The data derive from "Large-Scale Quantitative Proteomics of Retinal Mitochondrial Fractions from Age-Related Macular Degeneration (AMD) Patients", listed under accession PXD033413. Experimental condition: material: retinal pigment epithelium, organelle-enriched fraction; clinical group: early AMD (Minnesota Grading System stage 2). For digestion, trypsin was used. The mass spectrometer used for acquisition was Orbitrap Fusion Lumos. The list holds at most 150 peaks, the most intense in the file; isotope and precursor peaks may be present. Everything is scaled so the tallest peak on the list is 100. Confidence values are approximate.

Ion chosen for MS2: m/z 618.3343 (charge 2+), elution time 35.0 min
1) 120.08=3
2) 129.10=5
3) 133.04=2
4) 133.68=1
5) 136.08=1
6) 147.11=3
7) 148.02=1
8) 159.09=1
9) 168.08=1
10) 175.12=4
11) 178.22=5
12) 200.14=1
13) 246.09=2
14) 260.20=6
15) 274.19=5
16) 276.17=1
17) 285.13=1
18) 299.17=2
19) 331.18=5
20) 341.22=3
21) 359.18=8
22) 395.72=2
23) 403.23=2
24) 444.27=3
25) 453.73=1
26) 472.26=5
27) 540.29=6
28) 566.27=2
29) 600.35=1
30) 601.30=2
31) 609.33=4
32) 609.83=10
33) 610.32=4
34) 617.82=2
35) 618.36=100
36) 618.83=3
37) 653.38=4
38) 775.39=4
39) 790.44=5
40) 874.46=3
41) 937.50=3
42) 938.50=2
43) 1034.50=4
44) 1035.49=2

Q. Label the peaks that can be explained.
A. 175.12 is y1, 274.19 is y2, 403.23 is y3, 540.29 is y4, 653.38 is y5, 790.44 is y6, 395.72 is y6++, 937.50 is y7, 299.17 is b3, 168.08 is b2-H2O, 566.27 is b5-NH3, 609.33 is precursor-H2O++, 609.83 is precursor-NH3++, 285.13 is int(FH), 120.08 is imm(F), 938.50 is y7 iso1

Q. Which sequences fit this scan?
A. QGIFHIHEVR
Estimated confidence: 99%
Alternative assignments: n/a

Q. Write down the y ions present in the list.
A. y1, y2, y3, y4, y5, y6 and y7.

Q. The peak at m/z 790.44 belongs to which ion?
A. For m/z 790.44, the assignment is y6: the last 6 residues (HIHEVR), charge 1+.

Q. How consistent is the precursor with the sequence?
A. The theoretical m/z is 618.3358, which gives an error of -2.5 ppm.